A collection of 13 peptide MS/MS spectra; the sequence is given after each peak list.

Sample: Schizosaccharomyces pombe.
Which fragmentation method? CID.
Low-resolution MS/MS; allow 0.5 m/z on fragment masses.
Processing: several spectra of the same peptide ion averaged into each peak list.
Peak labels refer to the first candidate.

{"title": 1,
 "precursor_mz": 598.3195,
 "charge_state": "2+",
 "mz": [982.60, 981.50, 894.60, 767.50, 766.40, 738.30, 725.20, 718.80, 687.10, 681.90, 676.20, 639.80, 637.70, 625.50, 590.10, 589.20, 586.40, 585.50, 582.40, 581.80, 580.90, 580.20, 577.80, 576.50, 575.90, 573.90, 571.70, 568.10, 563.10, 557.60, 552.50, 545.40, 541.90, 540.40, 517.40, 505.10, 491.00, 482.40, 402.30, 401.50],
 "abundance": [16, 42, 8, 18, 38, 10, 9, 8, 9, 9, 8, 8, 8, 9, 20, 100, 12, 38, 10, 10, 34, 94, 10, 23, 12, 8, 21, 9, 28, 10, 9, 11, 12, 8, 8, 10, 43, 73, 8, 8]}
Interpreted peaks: 401.50: y3 +LLR, 766.40: y6 +YSD, 894.60: y7 +Q, 981.50: y8 +S, 541.90: y9^2 +T, 589.20: prec-18^2, 767.50: y6 isotope, 982.60: y8 isotope
Candidate sequences:
1. ITSQYSDLLR | firm
Molecular formula: C52H86N14O18
Calculated mass: 1194.6245 Da

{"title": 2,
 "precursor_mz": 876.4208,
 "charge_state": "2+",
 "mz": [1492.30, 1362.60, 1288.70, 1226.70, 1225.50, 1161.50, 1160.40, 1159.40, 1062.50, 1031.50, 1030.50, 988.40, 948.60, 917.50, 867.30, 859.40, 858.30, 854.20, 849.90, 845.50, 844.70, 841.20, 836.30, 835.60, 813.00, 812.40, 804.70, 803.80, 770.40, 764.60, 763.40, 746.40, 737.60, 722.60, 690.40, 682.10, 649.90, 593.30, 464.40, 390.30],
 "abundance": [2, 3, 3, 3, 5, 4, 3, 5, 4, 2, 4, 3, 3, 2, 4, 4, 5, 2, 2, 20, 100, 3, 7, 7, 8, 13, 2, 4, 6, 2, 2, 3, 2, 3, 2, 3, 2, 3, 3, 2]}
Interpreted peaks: 464.40: y4, 593.30: y5 +E, 835.60: y7 +LE, 948.60: y8 +L, 1062.50: y9 +N, 1225.50: y10 +Y, 1362.60: y11 +H, 746.40: y12^2 +E, 690.40: b5, 917.50: b7 +NL, 1030.50: b8 +L, 1159.40: b9 +E, 1288.70: b10 +E, 1031.50: b8 isotope, 1160.40: b9 isotope, 1226.70: y10 isotope
Candidate sequences:
1. M(ox)IEHYNLLEEGM(ox)IK | firm
Molecular formula: C76H122N18O25S2
Calculated mass: 1750.8270 Da

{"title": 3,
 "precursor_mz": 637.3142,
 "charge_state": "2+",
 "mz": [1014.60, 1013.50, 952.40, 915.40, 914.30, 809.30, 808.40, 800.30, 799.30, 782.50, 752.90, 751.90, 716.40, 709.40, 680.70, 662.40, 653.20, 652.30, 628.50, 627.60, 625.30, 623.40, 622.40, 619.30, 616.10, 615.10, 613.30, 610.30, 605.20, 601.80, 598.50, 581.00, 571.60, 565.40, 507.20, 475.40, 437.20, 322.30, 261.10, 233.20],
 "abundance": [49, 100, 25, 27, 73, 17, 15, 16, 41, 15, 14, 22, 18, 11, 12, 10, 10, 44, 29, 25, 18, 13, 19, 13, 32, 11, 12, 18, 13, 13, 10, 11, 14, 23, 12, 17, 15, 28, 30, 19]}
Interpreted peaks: 322.30: y2 +FR, 437.20: y3 +D, 565.40: y4 +Q, 652.30: y5 +S, 799.30: y6 +F, 914.30: y7 +D, 1013.50: y8 +V, 507.20: y8^2, 581.00: y9^2 +F, 261.10: b2 +LF, 475.40: b4 +VD, 622.40: b5 +F, 709.40: b6 +S, 952.40: b8 +QD, 233.20: a2, 628.50: prec-18^2, 653.20: y5 isotope, 800.30: y6 isotope, 915.40: y7 isotope, 1014.60: y8 isotope
Candidate sequences:
1. LFVDFSQDFR | firm
Molecular formula: C60H84N14O17
Calculated mass: 1272.6139 Da

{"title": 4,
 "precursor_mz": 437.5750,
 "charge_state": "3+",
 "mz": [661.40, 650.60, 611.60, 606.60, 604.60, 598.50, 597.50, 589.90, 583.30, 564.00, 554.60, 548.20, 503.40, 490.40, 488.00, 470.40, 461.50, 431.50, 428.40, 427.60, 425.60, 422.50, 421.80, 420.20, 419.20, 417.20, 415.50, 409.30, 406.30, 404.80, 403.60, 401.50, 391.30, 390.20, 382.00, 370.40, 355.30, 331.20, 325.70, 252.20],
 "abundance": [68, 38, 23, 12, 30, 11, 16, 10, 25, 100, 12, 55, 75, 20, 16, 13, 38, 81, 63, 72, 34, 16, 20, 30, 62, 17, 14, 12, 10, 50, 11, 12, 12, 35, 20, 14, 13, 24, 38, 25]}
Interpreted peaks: 390.20: y3 +DQK, 503.40: y4 +L, 325.70: y5^2 +F, 419.20: b3 +RVY, 548.20: b4 +E, 661.40: b5 +L, 331.20: b5^2, 404.80: b6^2 +F, 461.50: b7^2 +L
Candidate sequences:
1. RVYELFLDQK | firm
Molecular formula: C61H95N15O17
Calculated mass: 1309.7030 Da

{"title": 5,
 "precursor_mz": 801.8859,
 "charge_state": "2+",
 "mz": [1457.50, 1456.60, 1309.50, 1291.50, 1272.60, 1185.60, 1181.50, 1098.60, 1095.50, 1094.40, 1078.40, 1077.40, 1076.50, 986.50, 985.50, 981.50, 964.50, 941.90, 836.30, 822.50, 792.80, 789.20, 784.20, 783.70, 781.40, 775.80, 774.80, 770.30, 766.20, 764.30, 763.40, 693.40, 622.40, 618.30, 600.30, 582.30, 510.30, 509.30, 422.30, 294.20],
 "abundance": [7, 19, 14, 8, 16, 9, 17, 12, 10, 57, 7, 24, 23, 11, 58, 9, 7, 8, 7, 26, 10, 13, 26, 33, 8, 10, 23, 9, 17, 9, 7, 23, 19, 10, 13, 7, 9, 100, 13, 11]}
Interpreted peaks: 294.20: y2 +FK, 422.30: y3 +Q, 509.30: y4 +S, 622.40: y5 +L, 693.40: y6 +A, 822.50: y7 +E, 985.50: y8 +Y, 1098.60: y9 +L, 1185.60: y10 +S, 1272.60: y11 +S, 618.30: b6, 781.40: b7 +Y, 981.50: b9 +EA, 1094.40: b10 +L, 1181.50: b11 +S, 1309.50: b12 +Q, 1456.60: b13 +F, 600.30: b6-18, 763.40: b7-18, 764.30: b7-17, 964.50: b9-17, 1076.50: b10-18, 1077.40: b10-17, 1291.50: b12-18, 792.80: prec-18^2, 510.30: y4 isotope, 986.50: y8 isotope, 1078.40: b10-17 isotope, 1095.50: b10 isotope, 1457.50: b13 isotope
Candidate sequences:
1. NSESSLYEALSQFK | firm
Molecular formula: C70H107N17O26
Calculated mass: 1601.7573 Da

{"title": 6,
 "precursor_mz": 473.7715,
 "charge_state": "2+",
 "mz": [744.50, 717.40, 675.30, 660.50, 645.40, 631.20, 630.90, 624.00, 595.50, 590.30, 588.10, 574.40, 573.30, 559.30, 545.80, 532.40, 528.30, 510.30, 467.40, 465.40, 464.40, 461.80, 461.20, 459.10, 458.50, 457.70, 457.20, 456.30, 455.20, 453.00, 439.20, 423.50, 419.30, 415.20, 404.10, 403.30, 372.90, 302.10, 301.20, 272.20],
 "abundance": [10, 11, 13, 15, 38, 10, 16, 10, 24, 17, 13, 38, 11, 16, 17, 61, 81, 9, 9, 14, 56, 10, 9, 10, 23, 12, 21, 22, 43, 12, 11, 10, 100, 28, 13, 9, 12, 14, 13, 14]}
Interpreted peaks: 272.20: y2 +PR, 419.30: y3 +F, 532.40: y4 +L, 645.40: y5 +L, 744.50: y6 +V, 372.90: y6^2, 302.10: b3 +SDV, 415.20: b4 +L, 528.30: b5 +L, 675.30: b6 +F, 510.30: b5-18, 464.40: prec-18^2
Candidate sequences:
1. SDVLLFPR | firm
Molecular formula: C44H71N11O12
Calculated mass: 945.5284 Da

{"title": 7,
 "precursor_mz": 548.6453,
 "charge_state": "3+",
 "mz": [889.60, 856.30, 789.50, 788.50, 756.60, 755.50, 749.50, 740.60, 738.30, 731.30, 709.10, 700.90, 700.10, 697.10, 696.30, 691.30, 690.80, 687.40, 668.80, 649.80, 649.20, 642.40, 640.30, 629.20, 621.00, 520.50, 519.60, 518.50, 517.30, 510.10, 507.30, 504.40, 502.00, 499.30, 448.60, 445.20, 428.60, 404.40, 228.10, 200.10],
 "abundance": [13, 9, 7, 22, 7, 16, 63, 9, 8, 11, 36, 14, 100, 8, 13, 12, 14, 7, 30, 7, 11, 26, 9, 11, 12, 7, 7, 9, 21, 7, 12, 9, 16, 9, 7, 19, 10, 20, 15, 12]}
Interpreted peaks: 404.40: y4, 517.30: y5 +L, 731.30: y7 +DV, 788.50: y8 +G, 889.60: y9 +T, 445.20: y9^2, 502.00: y10^2 +L, 709.10: y14^2, 228.10: b2 +NI, 642.40: b6, 755.50: b7 +L, 621.00: b12^2, 700.10: b14^2 +SA, 749.50: b15^2 +V, 499.30: y5-18, 738.30: b7-17, 740.60: b15-18^2, 200.10: a2, 756.60: b7 isotope, 789.50: y8 isotope
Candidate sequences:
1. NITEALLTGDVLSAVK | good
Molecular formula: C72H126N18O25
Calculated mass: 1642.9142 Da

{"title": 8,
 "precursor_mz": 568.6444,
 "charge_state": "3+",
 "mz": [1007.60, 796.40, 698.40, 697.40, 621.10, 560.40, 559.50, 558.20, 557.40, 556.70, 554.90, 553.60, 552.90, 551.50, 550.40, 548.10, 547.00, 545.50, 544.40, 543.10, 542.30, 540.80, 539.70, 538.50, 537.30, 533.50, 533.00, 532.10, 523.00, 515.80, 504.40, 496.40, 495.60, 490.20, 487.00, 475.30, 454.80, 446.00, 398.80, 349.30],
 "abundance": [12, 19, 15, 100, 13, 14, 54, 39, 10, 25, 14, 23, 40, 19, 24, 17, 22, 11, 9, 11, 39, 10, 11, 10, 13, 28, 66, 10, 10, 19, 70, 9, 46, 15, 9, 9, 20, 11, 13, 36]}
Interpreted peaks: 697.40: y6, 349.30: y6^2, 796.40: y7 +V, 398.80: y7^2, 454.80: b9^2, 1007.60: b10 +V, 504.40: b10^2, 552.90: b11^2 +P, 698.40: y6 isotope
Candidate sequences:
1. SHTIGNQAVVPPSLQR | good
Molecular formula: C73H122N24O23
Calculated mass: 1702.9115 Da

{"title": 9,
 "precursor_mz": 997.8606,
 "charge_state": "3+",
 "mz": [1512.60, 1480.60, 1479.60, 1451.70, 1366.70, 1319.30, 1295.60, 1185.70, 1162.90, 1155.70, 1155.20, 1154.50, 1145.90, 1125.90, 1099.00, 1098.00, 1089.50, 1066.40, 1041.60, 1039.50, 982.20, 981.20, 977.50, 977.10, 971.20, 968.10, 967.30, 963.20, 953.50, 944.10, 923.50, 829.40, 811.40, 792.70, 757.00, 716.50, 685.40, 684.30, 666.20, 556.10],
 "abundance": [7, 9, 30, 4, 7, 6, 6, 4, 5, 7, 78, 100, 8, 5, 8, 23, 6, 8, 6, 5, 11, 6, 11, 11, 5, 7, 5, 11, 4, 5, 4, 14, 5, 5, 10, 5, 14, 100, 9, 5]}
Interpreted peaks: 684.30: y6, 1039.50: y9 +EII, 1512.60: y13, 757.00: y13^2, 963.20: y17^2, 1319.30: y24^2, 953.50: b10, 1066.40: b11 +L, 1295.60: b13 +TQ, 1479.60: b15 +AL, 977.10: b19^2, 1041.60: b20^2 +E, 1098.00: b21^2 +I, 1154.50: b22^2 +I, 666.20: y6-18, 968.10: b19-18^2, 685.40: y6 isotope, 1480.60: b15 isotope
Candidate sequences:
1. LAGIPSDEVALTQALPQTFEIIPPNDNK | good
Molecular formula: C134H215N33O44
Calculated mass: 2990.5601 Da

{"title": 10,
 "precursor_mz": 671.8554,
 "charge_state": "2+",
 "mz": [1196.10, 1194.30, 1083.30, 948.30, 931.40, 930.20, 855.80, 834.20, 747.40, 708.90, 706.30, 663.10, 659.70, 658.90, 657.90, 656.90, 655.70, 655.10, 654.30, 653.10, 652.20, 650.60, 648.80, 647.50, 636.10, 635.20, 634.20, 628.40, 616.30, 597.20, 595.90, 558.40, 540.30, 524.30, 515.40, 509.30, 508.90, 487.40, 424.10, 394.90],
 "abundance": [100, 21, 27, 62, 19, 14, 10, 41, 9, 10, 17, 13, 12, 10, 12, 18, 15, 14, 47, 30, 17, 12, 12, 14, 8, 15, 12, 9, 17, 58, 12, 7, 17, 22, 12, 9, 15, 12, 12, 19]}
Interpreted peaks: 747.40: y6, 834.20: y7 +S, 948.30: y8 +N, 524.30: y9^2 +V, 394.90: b4, 508.90: b5 +N, 595.90: b6 +S, 1083.30: b10, 1196.10: b11 +I, 930.20: y8-18, 616.30: y5 or y11^2
Candidate sequences:
1. Q(pyro)AIVNSMENLIK | firm
Molecular formula: C58H99N15O19S
Calculated mass: 1341.6962 Da

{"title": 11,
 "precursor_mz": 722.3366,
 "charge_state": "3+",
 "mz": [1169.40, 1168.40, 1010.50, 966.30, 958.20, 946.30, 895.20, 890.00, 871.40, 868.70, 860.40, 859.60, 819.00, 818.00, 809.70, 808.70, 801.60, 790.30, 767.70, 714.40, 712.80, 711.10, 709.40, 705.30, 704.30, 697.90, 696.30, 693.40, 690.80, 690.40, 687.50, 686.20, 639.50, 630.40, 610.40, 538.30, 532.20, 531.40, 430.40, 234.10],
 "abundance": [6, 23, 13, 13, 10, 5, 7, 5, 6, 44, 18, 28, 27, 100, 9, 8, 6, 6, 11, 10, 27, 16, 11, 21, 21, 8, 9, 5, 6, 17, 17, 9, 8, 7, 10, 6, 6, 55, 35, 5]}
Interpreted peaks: 234.10: y2 +SK, 430.40: y4 +PV, 531.40: y5 +T, 630.40: y6 +V, 801.60: y8 +GN, 610.40: y12^2, 767.70: y15^2 +NSL, 946.30: b9, 639.50: b12^2 +SDE, 818.00: b16^2, 868.70: b17^2 +T, 871.40: y9-17, 859.60: b17-18^2
Candidate sequences:
1. SQSNSQNSLSDESGNVTPVSK | good
Molecular formula: C85H141N27O39
Calculated mass: 2163.9880 Da

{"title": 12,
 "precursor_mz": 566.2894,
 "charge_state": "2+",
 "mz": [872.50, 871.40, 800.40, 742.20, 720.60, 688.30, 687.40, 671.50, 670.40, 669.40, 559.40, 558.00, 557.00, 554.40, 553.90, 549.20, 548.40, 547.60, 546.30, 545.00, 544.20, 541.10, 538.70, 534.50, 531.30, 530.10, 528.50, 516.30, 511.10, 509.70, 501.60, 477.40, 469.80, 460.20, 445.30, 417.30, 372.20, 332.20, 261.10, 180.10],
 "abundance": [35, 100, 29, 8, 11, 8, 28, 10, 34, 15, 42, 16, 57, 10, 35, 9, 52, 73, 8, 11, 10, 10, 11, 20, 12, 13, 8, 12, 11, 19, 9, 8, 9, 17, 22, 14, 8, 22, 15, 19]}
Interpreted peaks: 559.40: y5, 687.40: y6 +Q, 800.40: y7 +I, 871.40: y8 +A, 509.70: y9^2 +M(ox), 261.10: b2 +IM(ox), 332.20: b3 +A, 445.30: b4 +I, 670.40: b6 +QP, 669.40: y6-18, 417.30: a4, 557.00: prec-18^2, 671.50: b6 isotope, 688.30: y6 isotope, 872.50: y8 isotope
Candidate sequences:
1. IM(ox)AIQPDEAK | firm
Molecular formula: C48H82N12O17S
Calculated mass: 1130.5642 Da

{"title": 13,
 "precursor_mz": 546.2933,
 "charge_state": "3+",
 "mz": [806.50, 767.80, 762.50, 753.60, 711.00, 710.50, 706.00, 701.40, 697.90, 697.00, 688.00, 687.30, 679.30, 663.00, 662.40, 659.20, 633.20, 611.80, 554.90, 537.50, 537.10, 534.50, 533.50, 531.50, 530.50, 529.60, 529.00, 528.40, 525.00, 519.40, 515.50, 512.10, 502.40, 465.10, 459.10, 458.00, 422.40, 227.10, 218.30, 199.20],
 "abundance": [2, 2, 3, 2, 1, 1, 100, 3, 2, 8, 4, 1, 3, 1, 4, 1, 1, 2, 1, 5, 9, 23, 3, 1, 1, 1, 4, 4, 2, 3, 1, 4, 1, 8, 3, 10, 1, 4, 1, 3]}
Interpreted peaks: 458.00: y9^2, 611.80: y12^2 +NGH, 662.40: y13^2 +T, 706.00: y14^2 +S, 762.50: y15^2 +L, 227.10: b2 +LL, 697.00: y14-18^2, 465.10: y14-18^3, 701.40: b14-18^2, 199.20: a2
Candidate sequences:
1. LLSTNGHPGISVNEAK | good
Molecular formula: C70H117N21O24
Calculated mass: 1635.8580 Da